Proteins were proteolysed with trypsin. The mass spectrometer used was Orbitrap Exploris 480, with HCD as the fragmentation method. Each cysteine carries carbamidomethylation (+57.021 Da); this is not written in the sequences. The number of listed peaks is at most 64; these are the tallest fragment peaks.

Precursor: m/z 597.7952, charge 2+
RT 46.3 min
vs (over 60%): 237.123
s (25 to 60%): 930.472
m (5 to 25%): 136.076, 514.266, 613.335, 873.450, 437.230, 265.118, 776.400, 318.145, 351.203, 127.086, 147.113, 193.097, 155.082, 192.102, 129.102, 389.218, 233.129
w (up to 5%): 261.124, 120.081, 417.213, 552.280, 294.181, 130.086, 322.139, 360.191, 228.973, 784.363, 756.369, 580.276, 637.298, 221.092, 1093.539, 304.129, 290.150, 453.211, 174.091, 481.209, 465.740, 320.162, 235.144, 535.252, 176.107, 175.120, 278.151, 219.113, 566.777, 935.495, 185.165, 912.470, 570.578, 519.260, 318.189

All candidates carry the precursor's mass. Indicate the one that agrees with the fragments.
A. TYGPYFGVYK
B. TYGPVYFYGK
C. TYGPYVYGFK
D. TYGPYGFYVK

C, i.e. TYGPYVYGFK.

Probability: 99%
Assigned peaks: imm(F) (120.08), GP-28 internal (127.09), y1-18 (129.10), y1-17 (130.09), imm(Y) (136.08), y1 (147.11), GP internal (155.08), YG-28 internal (193.10), YG internal (221.09), PY-28 internal (233.13), a2 (237.12), PY internal (261.12), b2 (265.12), y2 (294.18), b3-18 (304.13), YGP internal (318.15), VYG internal (320.16), b3 (322.14), y3 (351.20), PYV internal (360.19), GPYV internal (417.21), y7^2 (437.23), y8^2 (465.74), YGPY internal (481.21), y4 (514.27), PYVYG internal (580.28), y5 (613.34), y6 (776.40), y7 (873.45), y8 (930.47), y9 (1093.54)